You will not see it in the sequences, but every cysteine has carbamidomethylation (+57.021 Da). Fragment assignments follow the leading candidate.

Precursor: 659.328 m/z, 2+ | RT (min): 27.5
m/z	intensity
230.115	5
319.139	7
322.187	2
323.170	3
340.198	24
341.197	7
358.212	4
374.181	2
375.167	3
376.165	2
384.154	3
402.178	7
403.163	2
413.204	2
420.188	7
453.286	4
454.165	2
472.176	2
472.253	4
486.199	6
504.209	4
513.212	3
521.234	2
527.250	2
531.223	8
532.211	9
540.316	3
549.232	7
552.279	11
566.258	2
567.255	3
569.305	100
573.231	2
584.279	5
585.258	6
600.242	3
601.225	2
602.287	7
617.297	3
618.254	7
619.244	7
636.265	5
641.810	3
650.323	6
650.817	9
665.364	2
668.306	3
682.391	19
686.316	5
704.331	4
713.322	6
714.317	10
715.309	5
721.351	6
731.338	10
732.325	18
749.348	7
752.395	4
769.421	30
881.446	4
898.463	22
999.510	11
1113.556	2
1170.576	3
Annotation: 230.115 y2, 358.212 y3, 472.253 y4, 569.305 y5, 682.391 y6, 769.421 y7, 898.463 y8, 999.510 y9, 1113.556 y10, 1170.576 y11, 319.139 b3, 420.188 b4, 549.232 b5, 636.265 b6, 749.348 b7, 340.198 y3-18, 552.279 y5-17, 665.364 y6-17, 752.395 y7-17, 881.446 y8-17, 402.178 b4-18, 403.163 b4-17, 531.223 b5-18, 532.211 b5-17, 618.254 b6-18, 619.244 b6-17, 731.338 b7-18, 732.325 b7-17, 521.234 a5, 721.351 a7, 650.323 precursor-18^2, 650.817 precursor-17^2, 453.286 LPNK internal
ID: FGNTESLPNKPN
Match probability: 99%
Mods: none
Formula: C57H88N16O20
Theoretical neutral mass: 1316.6361 Da
Intensity explained: 77%
Precursor neutral mass: 1316.641 Da
Stretches of unproven order: P11-N12

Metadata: Source species: Adineta vaga. Recorded for this sample: material: whole animal soluble protein extract. Digestion was done with trypsin. Mass spectrometer: timsTOF Pro.